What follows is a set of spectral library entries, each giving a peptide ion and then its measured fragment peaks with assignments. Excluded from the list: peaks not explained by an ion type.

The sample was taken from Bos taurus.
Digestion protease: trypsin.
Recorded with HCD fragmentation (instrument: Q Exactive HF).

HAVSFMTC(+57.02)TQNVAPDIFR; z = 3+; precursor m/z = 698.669
175.118/43 y1
209.103/35 b2
308.170/18 b3
435.272/27 y3
647.355/72 y5
673.310/21 b6
718.386/100 y6
817.457/23 y7
931.498/42 y8
Confidence: 0.99

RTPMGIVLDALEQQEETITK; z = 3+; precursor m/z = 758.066
147.113/100 y1
248.161/54 y2
656.351/97 b6
720.377/40 y6
755.422/79 b7
831.423/61 y7-NH3
848.431/36 y7
851.473/71 b8-NH3
976.501/35 y8
983.530/73 b9
1054.569/74 b10
1105.530/60 y9
Confidence: 0.99